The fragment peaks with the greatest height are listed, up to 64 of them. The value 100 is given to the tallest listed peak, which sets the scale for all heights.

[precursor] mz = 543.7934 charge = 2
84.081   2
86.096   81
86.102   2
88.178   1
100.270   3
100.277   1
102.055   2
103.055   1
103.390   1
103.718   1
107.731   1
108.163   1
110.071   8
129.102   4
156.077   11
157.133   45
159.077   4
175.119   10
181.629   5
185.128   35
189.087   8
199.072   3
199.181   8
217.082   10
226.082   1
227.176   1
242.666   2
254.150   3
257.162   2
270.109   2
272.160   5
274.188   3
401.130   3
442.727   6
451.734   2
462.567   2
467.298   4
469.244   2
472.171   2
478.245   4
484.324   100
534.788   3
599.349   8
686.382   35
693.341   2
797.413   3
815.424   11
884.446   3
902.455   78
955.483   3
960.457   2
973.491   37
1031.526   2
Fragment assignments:
imm(L/I): 86.096
imm(E): 102.055
a2: 157.133
AS internal: 159.077
y1: 175.119
b2: 185.128
SE-CO internal: 189.087
SE-H2O internal: 199.072
SE internal: 217.082
b3-H2O: 254.150
y2-NH3: 257.162
b3: 272.160
y2: 274.188
y8-H2O^2+: 442.727
y8^2+: 451.734
y4-NH3: 467.298
y9-H2O^2+: 478.245
y4: 484.324
parent-H2O^2+: 534.788
y5: 599.349
y6: 686.382
y7-H2O: 797.413
y7: 815.424
y8-H2O: 884.446
y8: 902.455
y9-H2O: 955.483
y9: 973.491
Candidate: IASESDPLVR (prob. 0.99)
PTMs: none
Matched intensity: 88%
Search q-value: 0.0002
Organism: Arabidopsis thaliana
Order taken from the database: P7-L8

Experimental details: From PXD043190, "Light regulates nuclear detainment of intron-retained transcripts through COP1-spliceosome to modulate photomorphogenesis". The sample material stems from Arabidopsis thaliana. Sample conditions: genotype: DCS3 overexpression (HA tag); treatment: immunoprecipitation bait DCS3 (HA tag). The enzyme used for digestion was trypsin. Fragment spectra were generated by HCD and measured on Orbitrap Fusion.